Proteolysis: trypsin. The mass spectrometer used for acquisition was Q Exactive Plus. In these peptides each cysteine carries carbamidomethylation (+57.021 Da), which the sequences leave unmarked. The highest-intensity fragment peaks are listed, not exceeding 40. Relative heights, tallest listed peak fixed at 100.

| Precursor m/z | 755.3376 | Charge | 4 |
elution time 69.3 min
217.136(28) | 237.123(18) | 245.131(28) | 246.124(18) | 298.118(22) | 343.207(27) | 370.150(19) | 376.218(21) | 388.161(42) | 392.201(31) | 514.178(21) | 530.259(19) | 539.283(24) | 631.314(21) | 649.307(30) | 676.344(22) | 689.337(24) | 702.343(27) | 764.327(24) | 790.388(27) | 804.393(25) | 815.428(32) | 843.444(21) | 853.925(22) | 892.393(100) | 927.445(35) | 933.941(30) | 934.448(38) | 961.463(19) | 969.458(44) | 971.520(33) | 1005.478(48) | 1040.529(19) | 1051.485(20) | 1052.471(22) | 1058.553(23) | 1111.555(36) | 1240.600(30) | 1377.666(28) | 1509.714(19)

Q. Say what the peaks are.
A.
mz,ion
376.218,y3
539.283,y4
676.344,y5
790.388,y6
927.445,y7
1040.529,y8
1111.555,y9
1240.600,y10
1377.666,y11
689.337,y11 2+
804.393,y13 2+
853.925,y14 2+
933.941,y15 2+
969.458,y16 2+
388.161,b3
370.150,b3-H2O
934.448,y15 2+ 13C

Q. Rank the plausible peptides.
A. NSWQEGDTYACVVMHEALHNHYTQK
Est. probability: 0.99
Also possible: none
Apparently also in the isolation window: NTNCGGILNEESGVIATYYGK, charge 3, m/z 754.02; its peaks: y4 530.259, y6 702.343, y7 815.428, y9 971.520, y10 1058.553